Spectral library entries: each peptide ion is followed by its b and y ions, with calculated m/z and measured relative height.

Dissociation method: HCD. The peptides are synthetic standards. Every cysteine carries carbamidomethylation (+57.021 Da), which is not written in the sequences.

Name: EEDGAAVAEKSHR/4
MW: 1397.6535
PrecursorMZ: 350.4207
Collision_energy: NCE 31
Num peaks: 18
175.119 38 y1
259.092 4 b2
264.156 18 y4^2+
312.178 11 y2
328.677 15 y5^2+
364.196 100 y6^2+
374.119 3 b3
399.210 65 y3
413.730 29 y7^2+
431.141 5 b4
449.249 18 y8^2+
484.767 3 y9^2+
502.178 7 b5
513.278 3 y10^2+
527.305 52 y4
573.215 5 b6
656.347 21 y5
727.385 26 y6

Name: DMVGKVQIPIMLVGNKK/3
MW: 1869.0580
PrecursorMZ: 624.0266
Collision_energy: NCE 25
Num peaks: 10
247.075 40 b2
484.765 20 b9^2+
500.305 100 y9^2+
658.425 20 y6
758.387 20 b7
762.968 40 y14^2+
789.465 40 y7
812.503 40 y15^2+
871.471 60 b8
999.602 40 y9

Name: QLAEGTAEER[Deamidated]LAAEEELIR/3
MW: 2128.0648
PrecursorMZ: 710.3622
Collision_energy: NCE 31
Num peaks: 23
175.119 21 y1
242.150 8 b2
288.203 14 y2
313.187 6 b3
401.287 10 y3
430.230 4 y7^2+
442.230 5 b4
499.251 1 b5
522.290 3 y9^2+
530.330 16 y4
543.757 3 b10^2+
600.299 13 b6
659.372 34 y5
671.336 11 b7
788.415 47 y6
800.378 17 b8
844.429 5 y15^2+
859.452 89 y7
908.950 2 y16^2+
929.421 18 b9
930.489 100 y8
1043.573 46 y9
1086.506 6 b10

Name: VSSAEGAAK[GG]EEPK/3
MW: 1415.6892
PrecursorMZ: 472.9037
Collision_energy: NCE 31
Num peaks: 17
147.113 13 y1
187.108 27 b2
244.166 100 y2
373.208 5 y3
408.217 9 y6^2+
472.246 7 y8^2+
502.251 23 y4
536.767 13 y9^2+
572.286 22 y10^2+
602.278 6 b7
615.802 14 y11^2+
659.318 22 y12^2+
744.389 26 y5
815.426 42 y6
886.463 20 y7
943.484 67 y8
1072.527 23 y9

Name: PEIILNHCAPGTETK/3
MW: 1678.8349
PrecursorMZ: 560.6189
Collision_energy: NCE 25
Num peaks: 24
147.113 3 y1
227.103 38 b2
248.160 21 y2
316.666 3 y6^2+
340.187 14 b3
409.232 11 b7^2+
453.271 6 b4
489.247 21 b8^2+
500.729 12 y9^2+
524.766 15 b9^2+
535.272 5 y5
557.751 10 y10^2+
566.355 5 b5
614.293 21 y11^2+
632.325 37 y6
652.327 2 b12^2+
670.835 40 y12^2+
680.398 2 b6
703.362 24 y7
716.848 12 b13^2+
727.377 100 y13^2+
791.898 57 y14^2+
863.393 15 y8
1048.524 6 b9

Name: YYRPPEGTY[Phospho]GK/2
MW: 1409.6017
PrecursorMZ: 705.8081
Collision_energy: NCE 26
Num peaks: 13
147.113 18 y1
204.134 19 y2
447.164 4 y3
483.235 100 b3
542.745 23 y9^2+
605.233 25 y5
624.276 7 y10^2+
632.755 4 b10^2+
806.383 26 b6
928.381 82 y8
964.452 6 b8
1207.482 13 b9
1264.503 14 b10

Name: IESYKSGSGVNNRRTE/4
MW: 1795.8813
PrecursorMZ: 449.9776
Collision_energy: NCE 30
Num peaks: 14
148.060 3 y1
243.134 9 b2
330.166 1 b3
435.560 15 y12^3+
473.247 3 y8^2+
489.915 7 y13^3+
516.763 5 y9^2+
518.925 44 y14^3+
545.273 25 y10^2+
561.940 46 y15^3+
588.789 100 y11^2+
652.837 40 y12^2+
734.369 7 y13^2+
777.885 1 y14^2+

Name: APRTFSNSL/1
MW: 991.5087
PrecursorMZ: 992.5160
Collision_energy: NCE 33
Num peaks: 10
169.097 12 b2
325.198 94 b3
426.246 38 b4
573.314 12 b5
660.346 19 b6
668.325 25 y6
774.389 44 b7
824.426 100 y7
861.421 69 b8
921.479 19 y8

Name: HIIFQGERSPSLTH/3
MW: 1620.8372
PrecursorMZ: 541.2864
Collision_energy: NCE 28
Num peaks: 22
156.077 64 y1
251.150 46 b2
257.124 17 y2
364.234 7 b3
370.208 1 y3
399.217 2 y7^2+
491.267 3 b8^2+
492.249 2 y9^2+
511.303 2 b4
534.783 2 b9^2+
554.293 3 y5
556.278 5 y10^2+
626.825 12 b11^2+
629.812 17 y11^2+
639.361 3 b5
641.325 2 y6
683.367 18 b12^2+
686.354 100 y12^2+
733.891 36 b13^2+
742.896 34 y13^2+
983.490 2 y9
1111.549 2 y10

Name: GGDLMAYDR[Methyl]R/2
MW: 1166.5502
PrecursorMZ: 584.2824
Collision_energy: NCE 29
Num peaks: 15
115.050 1 b2
175.119 15 y1
230.077 12 b3
343.161 12 b4
345.236 54 y2
347.685 2 y5^2+
413.205 4 y6^2+
469.747 100 y7^2+
474.202 9 b5
527.261 9 y8^2+
545.239 13 b6
623.326 3 y4
694.363 3 y5
823.329 10 b8
993.446 3 b9

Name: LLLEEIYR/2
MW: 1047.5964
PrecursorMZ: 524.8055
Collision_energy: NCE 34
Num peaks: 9
175.119 8 y1
227.175 36 b2
338.182 5 y2
340.259 1 b3
451.266 11 y3
580.309 26 y4
709.352 44 y5
822.436 100 y6
935.520 18 y7

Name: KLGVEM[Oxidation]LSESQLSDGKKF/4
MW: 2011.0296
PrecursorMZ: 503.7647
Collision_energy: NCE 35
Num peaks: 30
166.086 100 y1
240.152 9 y4^2+
242.186 20 b2
264.163 4 b5^2+
294.181 36 y2
297.666 5 y5^2+
299.208 4 b3
337.681 32 b6^2+
341.182 12 y6^2+
394.223 4 b7^2+
397.724 9 y7^2+
398.276 37 b4
422.276 4 y3
437.739 11 b8^2+
461.753 7 y8^2+
479.298 34 y4
505.269 46 y9^2+
527.319 63 b5
569.791 27 y10^2+
594.325 23 y5
613.307 68 y11^2+
669.849 20 y12^2+
674.354 45 b6
681.357 61 y6
743.366 4 y13^2+
787.438 9 b7
794.441 34 y7
922.499 4 y8
1009.531 14 y9
1138.574 2 y10